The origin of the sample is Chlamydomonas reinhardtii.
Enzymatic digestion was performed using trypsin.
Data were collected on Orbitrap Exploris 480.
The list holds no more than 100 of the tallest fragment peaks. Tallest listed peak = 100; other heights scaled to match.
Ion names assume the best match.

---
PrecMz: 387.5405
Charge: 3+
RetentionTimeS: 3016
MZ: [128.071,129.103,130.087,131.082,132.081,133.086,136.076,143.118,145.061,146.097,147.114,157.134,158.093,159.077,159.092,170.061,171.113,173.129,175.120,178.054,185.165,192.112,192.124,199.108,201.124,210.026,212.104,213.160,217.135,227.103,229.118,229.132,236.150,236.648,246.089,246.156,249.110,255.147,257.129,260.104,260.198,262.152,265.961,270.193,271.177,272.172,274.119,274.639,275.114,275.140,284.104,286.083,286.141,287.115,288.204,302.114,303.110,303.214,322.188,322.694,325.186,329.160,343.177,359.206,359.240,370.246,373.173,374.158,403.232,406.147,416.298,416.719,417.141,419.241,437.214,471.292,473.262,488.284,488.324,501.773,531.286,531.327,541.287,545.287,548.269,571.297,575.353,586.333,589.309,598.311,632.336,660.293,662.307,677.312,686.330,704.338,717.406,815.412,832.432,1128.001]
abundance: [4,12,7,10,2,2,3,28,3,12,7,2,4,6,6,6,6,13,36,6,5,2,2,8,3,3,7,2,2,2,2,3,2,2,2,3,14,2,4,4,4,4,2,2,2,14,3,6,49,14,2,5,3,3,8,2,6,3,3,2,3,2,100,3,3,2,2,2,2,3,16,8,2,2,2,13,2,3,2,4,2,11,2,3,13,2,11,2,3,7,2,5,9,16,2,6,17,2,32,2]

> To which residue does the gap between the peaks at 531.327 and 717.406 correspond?
A difference of 186.079 is observed; it matches tryptophan (W), residue mass 186.079.

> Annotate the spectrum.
{"y1": 147.114, "y2": 303.214, "y3": 416.298, "y4": 531.327, "y5": 717.406, "y5^2": 359.206, "y6": 832.432, "y6^2": 416.719, "y7^2": 473.262, "y8^2": 501.773, "y9^2": 545.287, "b2": 159.077, "y1-H2O": 129.103, "y1-NH3": 130.087, "y6-NH3": 815.412, "a2": 131.082, "immonium W": 159.092}

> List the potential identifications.
ASGIDWDLRK, probability 99%

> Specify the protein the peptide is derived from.
NADH dehydrogenase subunit 7 (CHLRE_09g405850v5, Q6V9A8), residues 299 to 308.

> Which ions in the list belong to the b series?
b2.